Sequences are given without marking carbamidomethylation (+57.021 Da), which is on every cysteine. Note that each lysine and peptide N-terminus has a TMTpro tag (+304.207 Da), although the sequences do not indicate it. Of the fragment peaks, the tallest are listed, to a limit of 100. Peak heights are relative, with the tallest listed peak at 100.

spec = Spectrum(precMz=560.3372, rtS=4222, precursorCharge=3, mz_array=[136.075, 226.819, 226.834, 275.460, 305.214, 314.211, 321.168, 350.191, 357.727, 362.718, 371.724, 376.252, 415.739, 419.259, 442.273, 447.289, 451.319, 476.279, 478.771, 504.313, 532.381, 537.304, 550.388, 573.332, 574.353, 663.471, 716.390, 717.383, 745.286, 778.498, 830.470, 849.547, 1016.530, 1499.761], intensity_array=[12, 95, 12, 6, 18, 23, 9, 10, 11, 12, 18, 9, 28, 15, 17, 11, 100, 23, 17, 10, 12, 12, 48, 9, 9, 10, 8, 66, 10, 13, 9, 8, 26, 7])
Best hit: NGP(ox)QLADLVK
Assignment confidence: 0.55
Marked peaks: 305.21 [whole tag], 419.26 [b(1)], 451.32 [y(1)], 476.28 [b(2)], 532.38 [y(2)-18], 550.39 [y(2)], 663.47 [y(3)], 717.38 [b(4)], 778.50 [y(4)], 830.47 [b(5)], 1016.53 [b(7)]

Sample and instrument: Protein digestion was performed with trypsin. Run on Orbitrap Fusion Lumos.